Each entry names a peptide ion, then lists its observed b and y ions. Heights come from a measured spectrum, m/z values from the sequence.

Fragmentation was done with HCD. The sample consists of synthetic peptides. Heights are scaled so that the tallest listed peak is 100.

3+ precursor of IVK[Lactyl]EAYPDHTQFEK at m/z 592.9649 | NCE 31
1001.469 = 100 <y8>
501.238 = 60 <y8++>
782.868 = 53 <y12++>
213.160 = 52 <b2>
147.113 = 28 <y1>
789.389 = 25 <y6>
652.330 = 22 <y5>
832.402 = 20 <y13++>
1235.569 = 20 <y10>
682.810 = 19 <y11++>
1164.532 = 15 <y9>
413.276 = 14 <b3>
582.770 = 14 <y9++>
276.155 = 13 <y2>
618.288 = 13 <y10++>
551.282 = 11 <y4>
395.198 = 11 <y6++>
1364.612 = 8 <y11>
423.224 = 7 <y3>
904.416 = 5 <y7>
613.356 = 5 <b5>
776.419 = 2 <b6>
542.318 = 2 <b4>
494.753 = 1 <b8++>
452.712 = 1 <y7++>
988.499 = 1 <b8>

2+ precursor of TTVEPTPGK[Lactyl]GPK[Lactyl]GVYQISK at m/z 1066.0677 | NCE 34
1502.821 = 100 <y13>
751.914 = 97 <y13++>
1148.631 = 75 <y10>
638.351 = 44 <y5>
203.103 = 43 <b2>
1091.609 = 43 <y9>
234.145 = 42 <y2>
794.441 = 39 <y7>
1700.922 = 33 <y15>
431.214 = 27 <b4>
347.229 = 25 <y3>
302.171 = 25 <b3>
147.113 = 19 <y1>
1405.769 = 18 <y12>
475.287 = 17 <y4>
850.965 = 15 <y15++>
1348.747 = 11 <y11>
915.486 = 10 <y16++>
1603.869 = 10 <y14>

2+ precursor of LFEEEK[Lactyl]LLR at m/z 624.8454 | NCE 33
988.531 = 100 <y7>
859.488 = 46 <y6>
175.119 = 31 <y1>
261.160 = 28 <b2>
1135.599 = 24 <y8>
730.446 = 23 <y5>
288.203 = 18 <y2>
601.403 = 15 <y4>
401.287 = 12 <y3>
961.488 = 10 <b7>
648.288 = 6 <b5>
568.303 = 4 <y8++>
519.245 = 3 <b4>
390.202 = 2 <b3>

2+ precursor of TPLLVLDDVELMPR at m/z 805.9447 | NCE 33
1087.545 = 100 <y9>
1186.614 = 82 <y10>
312.192 = 59 <b3>
974.461 = 46 <y8>
1299.698 = 44 <y11>
425.276 = 36 <b4>
859.434 = 28 <y7>
744.407 = 27 <y6>
199.108 = 21 <b2>
1412.782 = 20 <y12>
175.119 = 15 <y1>
272.172 = 12 <y2>
524.344 = 12 <b5>
516.296 = 10 <y4>
645.339 = 9 <y5>
403.212 = 7 <y3>

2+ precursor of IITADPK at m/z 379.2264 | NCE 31
244.166 = 100 <y2>
531.277 = 59 <y5>
227.175 = 17 <b2>
147.113 = 13 <y1>
644.361 = 12 <y6>
359.193 = 3 <y3>
514.287 = 3 <b5>
430.230 = 3 <y4>
328.223 = 2 <b3>
399.260 = 1 <b4>

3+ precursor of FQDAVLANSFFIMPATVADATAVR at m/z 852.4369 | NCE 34
1071.579 = 100 <y11>
703.373 = 23 <y7>
517.309 = 21 <y5>
1202.620 = 20 <y12>
903.489 = 16 <y9>
802.442 = 11 <y8>
974.527 = 10 <y10>
632.336 = 10 <y6>
175.119 = 8 <y1>
536.293 = 8 <y11++>
1315.704 = 7 <y13>
276.134 = 6 <b2>
391.161 = 6 <b3>
561.267 = 6 <b5>
1093.531 = 5 <b10>
674.351 = 5 <b6>
946.463 = 5 <b9>
462.198 = 4 <b4>
745.388 = 4 <b7>
1462.772 = 4 <y14>
446.272 = 3 <y4>
1240.600 = 3 <b11>
1204.618 = 3 <y23++>
601.814 = 2 <y12++>
274.187 = 2 <y2>
859.431 = 1 <b8>
345.224 = 1 <y3>

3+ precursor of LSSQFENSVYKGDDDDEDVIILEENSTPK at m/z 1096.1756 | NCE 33
1030.542 = 100 <y9>
917.457 = 88 <y8>
1143.626 = 67 <y10>
804.373 = 64 <y7>
244.166 = 53 <y2>
201.123 = 20 <b2>
675.331 = 17 <y6>
1022.916 = 17 <b18++>
1242.694 = 14 <y11>
546.288 = 13 <y5>
806.368 = 13 <b7>
345.213 = 10 <y3>
1357.721 = 10 <y12>
992.468 = 9 <b9>
893.400 = 8 <b8>
1455.675 = 8 <b13>
416.214 = 7 <b4>
692.325 = 7 <b6>
147.113 = 7 <y1>
432.245 = 5 <y4>

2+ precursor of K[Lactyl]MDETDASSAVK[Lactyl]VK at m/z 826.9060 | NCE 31
447.191 = 100 <b3>
1077.579 = 98 <y10>
446.297 = 90 <y3>
1321.648 = 84 <y12>
332.164 = 75 <b2>
861.504 = 68 <y8>
790.467 = 67 <y7>
147.113 = 51 <y1>
545.366 = 50 <y4>
976.531 = 47 <y9>
703.435 = 41 <y6>
1452.689 = 27 <y13>
1206.621 = 25 <y11>
246.181 = 24 <y2>
616.403 = 22 <y5>
576.233 = 18 <b4>
677.281 = 12 <b5>
1207.515 = 11 <b11>
432.176 = 9 <b7++>
554.727 = 5 <b10++>
661.328 = 4 <y12++>
863.345 = 3 <b7>
1108.446 = 3 <b10>
604.261 = 2 <b11++>